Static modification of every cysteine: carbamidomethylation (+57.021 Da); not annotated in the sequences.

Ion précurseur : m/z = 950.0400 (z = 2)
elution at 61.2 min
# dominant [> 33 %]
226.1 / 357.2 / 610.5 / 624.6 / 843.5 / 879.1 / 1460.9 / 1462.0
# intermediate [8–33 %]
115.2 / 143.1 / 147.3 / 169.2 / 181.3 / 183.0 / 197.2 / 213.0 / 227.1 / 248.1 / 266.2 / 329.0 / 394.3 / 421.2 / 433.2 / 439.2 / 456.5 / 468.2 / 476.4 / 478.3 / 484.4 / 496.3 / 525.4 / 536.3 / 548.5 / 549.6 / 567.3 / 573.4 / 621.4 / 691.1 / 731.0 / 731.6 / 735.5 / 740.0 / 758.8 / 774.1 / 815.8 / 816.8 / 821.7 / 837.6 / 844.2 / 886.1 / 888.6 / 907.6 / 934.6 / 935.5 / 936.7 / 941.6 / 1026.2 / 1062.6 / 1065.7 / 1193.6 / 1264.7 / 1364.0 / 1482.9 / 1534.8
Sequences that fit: {"AAAPQPVAQEALQPAVPIK": "confident"}
Precursor error: +1.5 ppm
Explained intensity: 45%
Backbone bonds with an ion: 12 of 18
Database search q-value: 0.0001
Source protein: Transcriptional regulatory protein mucR (mucR, A0A2N9AZ28)
Measured neutral mass: 1898.065 Da
Residues whose order the peaks leave open: P4-Q5, A11-Q13, P14-A15, P17-I18
Peak annotations:
mz,ion
357.2,y3
1460.9,y14
624.6,y6
843.5,y16++
879.1,y17++
1462.0,y14 isotope
731.0,y14++
439.2,b5
936.7,y9
147.3,y1
1065.7,y10
536.3,b6
143.1,b2
456.5,y4
115.2,a2
1264.7,y12
735.5,y7-NH3
421.2,b5-H2O
1364.0,y13
1193.6,y11

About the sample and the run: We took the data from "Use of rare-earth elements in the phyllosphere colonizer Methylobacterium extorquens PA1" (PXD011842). The sample was obtained from Methylorubrum extorquens PA1. Conditions of this sample: strain: PA1; material: bacterial cells. The digest was prepared with trypsin. Acquisition: HCD on Orbitrap Fusion. The fragment scans are low resolution (about ±0.5 m/z).